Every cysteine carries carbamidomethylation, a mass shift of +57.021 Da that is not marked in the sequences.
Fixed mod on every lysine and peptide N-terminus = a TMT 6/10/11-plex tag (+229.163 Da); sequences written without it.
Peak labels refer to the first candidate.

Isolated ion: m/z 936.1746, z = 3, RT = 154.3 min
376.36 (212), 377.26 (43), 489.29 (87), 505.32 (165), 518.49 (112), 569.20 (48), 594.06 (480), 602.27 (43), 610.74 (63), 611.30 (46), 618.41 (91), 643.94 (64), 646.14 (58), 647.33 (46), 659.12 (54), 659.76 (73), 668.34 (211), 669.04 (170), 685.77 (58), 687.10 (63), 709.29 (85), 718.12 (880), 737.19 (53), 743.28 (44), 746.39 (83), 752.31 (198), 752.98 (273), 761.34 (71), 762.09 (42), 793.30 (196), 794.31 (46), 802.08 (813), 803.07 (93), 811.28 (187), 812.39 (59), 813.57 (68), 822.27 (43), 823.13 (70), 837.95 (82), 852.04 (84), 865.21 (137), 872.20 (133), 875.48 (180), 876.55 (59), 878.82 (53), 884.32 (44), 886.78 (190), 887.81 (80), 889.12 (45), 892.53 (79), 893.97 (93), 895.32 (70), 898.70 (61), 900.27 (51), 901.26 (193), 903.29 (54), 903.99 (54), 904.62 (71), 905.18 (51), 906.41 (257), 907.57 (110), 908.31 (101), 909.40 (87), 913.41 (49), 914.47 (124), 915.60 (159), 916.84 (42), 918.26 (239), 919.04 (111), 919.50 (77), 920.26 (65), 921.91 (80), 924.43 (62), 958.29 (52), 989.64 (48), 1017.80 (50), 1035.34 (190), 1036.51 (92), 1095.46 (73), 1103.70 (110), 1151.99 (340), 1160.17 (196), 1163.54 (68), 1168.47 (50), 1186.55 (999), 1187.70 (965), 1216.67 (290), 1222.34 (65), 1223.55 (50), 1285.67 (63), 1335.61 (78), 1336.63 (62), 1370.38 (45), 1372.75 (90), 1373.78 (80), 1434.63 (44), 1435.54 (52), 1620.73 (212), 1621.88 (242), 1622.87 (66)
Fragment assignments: 376.36 -> y(1) +K, 505.32 -> y(2) +E, 618.41 -> y(3) +L, 746.39 -> y(4) +Q, 875.48 -> y(5) +E, 1186.55 -> y(8) +PTL, 594.06 -> y(8)(2+), 1285.67 -> y(9) +V, 1372.75 -> y(10) +S, 687.10 -> y(10)(2+), 886.78 -> y(14)(2+), 646.14 -> b(4), 793.30 -> b(5) +F, 906.41 -> b(6) +L, 1035.34 -> b(7) +E, 1163.54 -> b(8) +Q, 1335.61 -> b(10) +GD, 668.34 -> b(10)(2+), 1434.63 -> b(11) +V, 718.12 -> b(11)(2+), 761.34 -> b(12)(2+) +S, 1620.73 -> b(13) +V, 811.28 -> b(13)(2+), 1151.99 -> b(19)(2+), 752.31 -> b(12)-18(2+), 802.08 -> b(13)-18(2+), 377.26 -> y(1) 13C, 794.31 -> b(5) 13C, 876.55 -> y(5) 13C, 907.57 -> b(6) 13C, 1036.51 -> b(7) 13C, 1336.63 -> b(10) 13C, 1373.78 -> y(10) 13C, 1621.88 -> b(13) 13C
Plausible peptides:
1. LDTSFLEQGDVSVPTLEQLEK: 0.99
Mods: only the fixed ones; Elemental formula: C119[13C]8H206N26[15N]2O42; Theoretical neutral mass: 2805.5054 Da; Share of listed intensity explained: 53%; Bond coverage: 14 of 20; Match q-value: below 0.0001; Protein: Mevalonate kinase (Mvk, Q9R008); Taxon: Mus musculus; Observed mass: 2805.502 Da

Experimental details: The sample was prepared from Mus musculus. Hippocampus lysis, trypsin digestion, TMT 10-plex labelling, pooling, C18 cleanup, sequential TiO2/Fe-NTA phosphoenrichment (flow-through for total proteome), high-pH reversed-phase fractionation; DDA on Orbitrap Eclipse with HCD MS2 or SPS MS3. The sample was digested using trypsin. Fragmentation was carried out by CID, with Orbitrap Eclipse as the instrument. Fragments were measured at unit resolution, so match them within 0.5 m/z.